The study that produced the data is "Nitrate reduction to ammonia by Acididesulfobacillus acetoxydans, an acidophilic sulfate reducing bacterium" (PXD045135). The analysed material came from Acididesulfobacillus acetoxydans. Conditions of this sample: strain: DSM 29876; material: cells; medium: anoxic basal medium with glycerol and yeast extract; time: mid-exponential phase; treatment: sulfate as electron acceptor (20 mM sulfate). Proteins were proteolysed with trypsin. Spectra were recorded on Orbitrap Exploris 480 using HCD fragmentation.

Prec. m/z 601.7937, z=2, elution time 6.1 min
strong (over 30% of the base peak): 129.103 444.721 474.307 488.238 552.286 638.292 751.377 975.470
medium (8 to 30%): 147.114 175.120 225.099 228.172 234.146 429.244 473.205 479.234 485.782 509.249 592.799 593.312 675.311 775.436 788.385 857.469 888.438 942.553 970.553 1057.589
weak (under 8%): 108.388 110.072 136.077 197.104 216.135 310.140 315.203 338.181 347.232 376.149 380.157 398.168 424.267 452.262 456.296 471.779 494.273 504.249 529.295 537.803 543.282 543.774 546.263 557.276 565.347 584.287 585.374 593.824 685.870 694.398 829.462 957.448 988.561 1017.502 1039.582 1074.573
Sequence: QGQTLEQENR, probability 0.90
Bond coverage: 5 of 9
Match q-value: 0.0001
Stretches of unproven order: Q1-G2, Q3-T4, Q7-N9
Assignments: 175.12 = y1, 398.17 = b4-17, 509.25 = y8(2+), 546.26 = y4, 675.31 = y5, 788.39 = y6, 1017.50 = y8